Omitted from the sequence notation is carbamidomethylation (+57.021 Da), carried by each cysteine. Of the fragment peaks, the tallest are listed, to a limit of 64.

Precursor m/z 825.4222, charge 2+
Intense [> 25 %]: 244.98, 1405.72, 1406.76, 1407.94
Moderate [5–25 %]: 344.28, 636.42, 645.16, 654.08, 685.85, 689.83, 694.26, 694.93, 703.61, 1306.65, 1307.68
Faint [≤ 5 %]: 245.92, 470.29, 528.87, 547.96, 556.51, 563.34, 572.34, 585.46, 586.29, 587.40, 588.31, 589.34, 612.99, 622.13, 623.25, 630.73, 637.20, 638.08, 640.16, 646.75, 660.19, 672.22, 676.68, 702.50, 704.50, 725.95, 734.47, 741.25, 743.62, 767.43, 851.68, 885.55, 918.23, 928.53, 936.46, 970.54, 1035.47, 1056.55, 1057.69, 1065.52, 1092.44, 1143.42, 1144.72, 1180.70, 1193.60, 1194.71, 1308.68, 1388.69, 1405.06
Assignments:
y(2) +PE	244.98
y(3) +V	344.28
b(5)	470.29
b(7) +DS	672.22
b(9) +KQ	928.53
b(10) +Q	1056.55
b(12) +SY	1306.65
b(12)++	654.08
b(13) +V	1405.72
b(13)++	703.61
b(13)-NH3	1388.69
b(12)-H2O++ or b(12)-NH3++	645.16
b(12) isotope	1307.68
b(13) isotope	1406.76
Candidate: VLTGVDSKQQSYVPE (0.99)
Modified residues: none
Chemical formula: C72H116N18O26
Precursor error: -0.6 ppm
Matched intensity: 66%
Backbone bonds with an ion: 6 of 14
Taxon: Schizosaccharomyces pombe
Order not fixed by the main ion series: V1-V5, D6-S7, K8-Q9, S11-Y12, P14-E15

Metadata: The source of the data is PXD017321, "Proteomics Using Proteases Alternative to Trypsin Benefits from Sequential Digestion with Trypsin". The specimen is from Schizosaccharomyces pombe OY26. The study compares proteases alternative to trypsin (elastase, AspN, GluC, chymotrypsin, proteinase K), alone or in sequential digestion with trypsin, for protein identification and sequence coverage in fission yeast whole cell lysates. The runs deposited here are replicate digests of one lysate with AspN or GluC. Sample details: strain: oy26; material: whole cell lysate; extract: in-gel digest with GluC. Peptides were produced with Glu-C as the protease. The peptide ions were fragmented by CID; the mass spectrometer was LTQ Orbitrap Elite. Fragment m/z values are accurate only to about 0.5.